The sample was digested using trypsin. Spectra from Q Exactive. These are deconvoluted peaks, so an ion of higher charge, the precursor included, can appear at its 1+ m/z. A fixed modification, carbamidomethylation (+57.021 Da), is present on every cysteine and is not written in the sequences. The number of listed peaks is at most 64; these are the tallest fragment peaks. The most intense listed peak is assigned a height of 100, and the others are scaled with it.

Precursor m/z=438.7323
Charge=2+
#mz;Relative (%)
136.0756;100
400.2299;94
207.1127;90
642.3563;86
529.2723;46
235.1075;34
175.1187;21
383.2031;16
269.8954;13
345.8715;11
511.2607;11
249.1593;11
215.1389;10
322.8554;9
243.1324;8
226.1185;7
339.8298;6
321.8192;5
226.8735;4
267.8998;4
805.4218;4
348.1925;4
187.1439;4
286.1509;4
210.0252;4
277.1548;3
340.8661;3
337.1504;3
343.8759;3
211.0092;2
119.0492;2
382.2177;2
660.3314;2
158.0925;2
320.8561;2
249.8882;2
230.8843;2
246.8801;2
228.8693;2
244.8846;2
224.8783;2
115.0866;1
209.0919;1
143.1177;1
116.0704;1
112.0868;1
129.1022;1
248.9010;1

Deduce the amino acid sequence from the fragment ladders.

The neutral mass calculated from the precursor m/z 438.7323 and charge 2+ is 875.450 Da.

Start at 19.018 (water plus a proton) and follow the y series from the C-terminus:
y1 175.1187: +156.1009 = R
y3 400.2299: +225.1112 = a gap that fits P + Q (order open)
y4 529.2723: +129.0424 = E
y5 642.3563: +113.0840 = L/I
y6 805.4218: +163.0655 = Y
The gap from the last y ion to the whole peptide (MH+) is 71.04, which corresponds to A

b series from the N-terminal end, starting value H+ (1.007):
b2 235.1075: +234.1002 = a gap that fits A + Y, or F + S, or H + P (order open)
b3 348.1925: +113.0850 = L/I

These singly charged ions give only part of the sequence: AYLE<gap 225.1112>R. Mass does not tell L from I, so L stands for either.

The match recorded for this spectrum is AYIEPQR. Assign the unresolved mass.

The gap of 225.1112 is PQ, calculated 225.111.
Whole peptide: calculated 875.450 Da, measured 875.450.

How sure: 99%
Identified fragments:
112.0868 R-NH3 immonium
136.0756 Y immonium
158.0925 y1-NH3
175.1187 y1
207.1127 a2
215.1389 int. IE-CO
226.1185 int. PQ
235.1075 b2
243.1324 int. IE
249.1593 int. YI-CO
277.1548 int. YI
286.1509 y2-NH3
348.1925 b3
382.2177 y3-H2O
383.2031 y3-NH3
400.2299 y3
511.2607 y4-H2O
529.2723 y4
642.3563 y5
805.4218 y6